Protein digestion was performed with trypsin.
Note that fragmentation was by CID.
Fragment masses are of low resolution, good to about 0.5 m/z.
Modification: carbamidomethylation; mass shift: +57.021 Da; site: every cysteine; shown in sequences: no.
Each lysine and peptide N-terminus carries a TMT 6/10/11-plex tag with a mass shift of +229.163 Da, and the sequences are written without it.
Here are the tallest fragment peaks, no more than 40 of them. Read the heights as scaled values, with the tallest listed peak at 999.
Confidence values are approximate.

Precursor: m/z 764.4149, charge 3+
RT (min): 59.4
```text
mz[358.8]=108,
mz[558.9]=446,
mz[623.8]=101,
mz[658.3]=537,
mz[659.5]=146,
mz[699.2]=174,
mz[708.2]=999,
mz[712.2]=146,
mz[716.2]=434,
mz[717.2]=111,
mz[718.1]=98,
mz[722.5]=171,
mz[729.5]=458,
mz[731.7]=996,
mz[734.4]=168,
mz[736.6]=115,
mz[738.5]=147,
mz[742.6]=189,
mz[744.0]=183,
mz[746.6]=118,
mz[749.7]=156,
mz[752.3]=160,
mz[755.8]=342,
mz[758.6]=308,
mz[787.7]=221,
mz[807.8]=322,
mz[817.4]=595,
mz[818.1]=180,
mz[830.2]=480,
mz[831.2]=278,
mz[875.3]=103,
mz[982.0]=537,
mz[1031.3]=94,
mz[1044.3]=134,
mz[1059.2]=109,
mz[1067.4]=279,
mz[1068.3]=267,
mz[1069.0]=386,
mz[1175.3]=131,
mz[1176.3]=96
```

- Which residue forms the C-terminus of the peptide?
  Residue: arginine (R).

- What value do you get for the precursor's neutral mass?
  2290.223 Da, where the mass equals 3 times (m/z − 1.00728).

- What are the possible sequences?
  #1 VTLDGDSEEMGVIPSKR, 0.99

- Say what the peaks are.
  358.8: y4^2 | 558.9: y8^2 | 623.8: y9^2 | 658.3: b4 | 659.5: b4+i | 716.2: y4 | 717.2: y4+i | 731.7: b12^2 or y11^2 | 758.6: precursor-H2O^3 | 817.4: y13^2 | 830.2: b6 | 831.2: b6+i | 875.3: y14^2 | 982.0: y16^2 | 1059.2: b16^2 | 1175.3: b9 | 1176.3: b9+i

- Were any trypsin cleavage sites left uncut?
  1, located after K16.

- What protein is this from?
  Disks large homolog 2 (Dlg2, Q91XM9), residues 584 to 600.

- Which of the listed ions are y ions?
  y4, y8, y9, y13, y14 and y16.